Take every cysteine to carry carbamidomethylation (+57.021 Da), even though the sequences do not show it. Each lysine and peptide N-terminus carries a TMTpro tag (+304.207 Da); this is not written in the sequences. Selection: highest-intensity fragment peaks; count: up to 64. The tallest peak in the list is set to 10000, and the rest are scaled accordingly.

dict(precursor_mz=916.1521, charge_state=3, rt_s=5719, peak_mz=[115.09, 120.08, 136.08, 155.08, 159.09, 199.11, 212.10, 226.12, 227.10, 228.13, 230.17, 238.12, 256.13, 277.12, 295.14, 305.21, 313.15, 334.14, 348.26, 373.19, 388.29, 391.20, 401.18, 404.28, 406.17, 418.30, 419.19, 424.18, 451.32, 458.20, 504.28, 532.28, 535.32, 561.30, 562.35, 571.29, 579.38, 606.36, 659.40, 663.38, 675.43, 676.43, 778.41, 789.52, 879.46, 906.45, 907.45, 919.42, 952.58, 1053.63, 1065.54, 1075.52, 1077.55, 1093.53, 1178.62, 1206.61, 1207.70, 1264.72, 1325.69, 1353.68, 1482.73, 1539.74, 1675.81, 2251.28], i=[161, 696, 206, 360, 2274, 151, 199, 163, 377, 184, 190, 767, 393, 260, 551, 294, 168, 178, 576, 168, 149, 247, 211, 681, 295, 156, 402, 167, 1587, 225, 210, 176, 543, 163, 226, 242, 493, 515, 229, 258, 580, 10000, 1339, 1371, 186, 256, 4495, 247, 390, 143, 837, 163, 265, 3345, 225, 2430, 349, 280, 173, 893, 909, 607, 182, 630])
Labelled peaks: y1 at 451.32 | y2 at 579.38 | y3 at 676.43 | y4 at 789.52 | y5 at 952.58 | y6 at 1053.63 | y8 at 1207.70 | y9 at 1264.72 | b1 at 404.28 | b2 at 535.32 | b3 at 606.36 | b4 at 663.38 | b5 at 778.41 | b6 at 907.45 | b7 at 1093.53 | b8 at 1206.61 | b9 at 1353.68 | b10 at 1482.73 | b11 at 1539.74 | y2-17 at 562.35 | y3-17 at 659.40 | b7-18 at 1075.52 | b13-18 at 1675.81 | a6 at 879.46 | a7 at 1065.54 | a8 at 1178.62 | a9 at 1325.69 | internal GP at 155.08 | internal GPG at 212.10 | internal PQ at 226.12 | internal PGT-18 at 238.12 | internal PGT at 256.13 | internal FE at 277.12 | internal GPGT at 313.15 | internal FEG at 334.14 | internal PGTY at 419.19 | internal PGTYI at 532.28 | imm(F) at 120.08 | imm(Y) at 136.08 | imm(W) at 159.09 | cleaved tag at 305.21
Candidate sequences:
  VMAGDEWLFEGPGTYIPQK: 99%
Modified residues: only the fixed ones
Precursor error: +0.4 ppm
Share of listed intensity explained: 86%
Protein match: Major vault protein (Mvp, Q62667)
Position in protein: 137-155

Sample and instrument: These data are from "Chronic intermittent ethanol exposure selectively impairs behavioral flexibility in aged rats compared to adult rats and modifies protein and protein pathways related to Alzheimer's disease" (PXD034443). Organism: Rattus norvegicus. Conditions of this sample: material: hippocampus; time: aged (70 weeks old at start); tmt mix: ethanol gavage and water gavage rats; fraction: 17. Proteolytic enzyme: trypsin. Analysis was carried out on Q Exactive HF.